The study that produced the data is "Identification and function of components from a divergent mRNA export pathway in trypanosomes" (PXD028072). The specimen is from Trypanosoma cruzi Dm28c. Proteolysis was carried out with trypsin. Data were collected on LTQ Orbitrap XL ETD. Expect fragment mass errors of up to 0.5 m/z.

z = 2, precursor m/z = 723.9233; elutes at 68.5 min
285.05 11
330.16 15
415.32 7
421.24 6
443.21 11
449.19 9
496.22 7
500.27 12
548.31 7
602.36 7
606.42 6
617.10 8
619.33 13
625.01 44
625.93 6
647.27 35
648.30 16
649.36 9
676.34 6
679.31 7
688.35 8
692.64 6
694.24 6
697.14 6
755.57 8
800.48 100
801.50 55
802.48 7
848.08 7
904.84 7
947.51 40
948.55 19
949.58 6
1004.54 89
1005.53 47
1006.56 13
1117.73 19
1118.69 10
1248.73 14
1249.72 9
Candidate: VVMLGFPLTLSAAK
Estimated confidence: 90%
Could also be: none
Mods: none | Share of listed intensity explained: 77% | Bonds covered: 5 of 13 | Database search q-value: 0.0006 | Source protein: RRM domain-containing protein (TCDM_00381, V5DU29) | Position in protein: 460-473 | Measured neutral mass: 1445.832 Da
Ions assigned: 800.48 y8, 947.51 y9, 1004.54 y10, 1117.73 y11, 1248.73 y12, 625.01 y12++, 330.16 b3, 443.21 b4, 500.27 b5, 647.27 b6, 415.32 a4, 619.33 a6, 648.30 b6 isotope, 801.50 y8 isotope, 948.55 y9 isotope, 1005.53 y10 isotope, 1118.69 y11 isotope, 1249.72 y12 isotope